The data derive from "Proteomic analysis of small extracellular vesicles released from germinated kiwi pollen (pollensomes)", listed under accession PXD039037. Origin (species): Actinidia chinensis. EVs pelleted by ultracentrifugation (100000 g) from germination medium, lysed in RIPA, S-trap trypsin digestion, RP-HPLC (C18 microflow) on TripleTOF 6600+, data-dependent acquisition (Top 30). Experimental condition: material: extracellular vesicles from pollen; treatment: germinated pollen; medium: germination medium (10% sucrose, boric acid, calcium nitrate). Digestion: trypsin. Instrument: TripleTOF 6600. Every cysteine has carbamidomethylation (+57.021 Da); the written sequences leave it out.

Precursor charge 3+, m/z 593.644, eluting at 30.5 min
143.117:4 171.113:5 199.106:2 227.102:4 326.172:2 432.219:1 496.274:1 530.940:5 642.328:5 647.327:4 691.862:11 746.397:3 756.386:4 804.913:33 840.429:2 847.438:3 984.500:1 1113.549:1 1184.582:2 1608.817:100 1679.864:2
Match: VAPEVVAEHTVCALQR, probability 0.99
Chemical formula: C76H127N23O24S
Calculated monoisotopic mass: 1777.9145 Da
Bond coverage: 11 of 15
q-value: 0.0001
Organism: Actinidia chinensis
Assigned peaks:
mz,ion
143.12,a_2
171.11,b_2
199.11,int PE-CO
227.10,int PE
326.17,int PEV
496.27,b_5
642.33,y_11++
647.33,y_5
691.86,y_12++
746.40,y_6
756.39,y_13++
804.91,y_14++
840.43,y_15++
847.44,y_7
984.50,y_8
1113.55,y_9
1184.58,y_10
1608.82,y_14
1679.86,y_15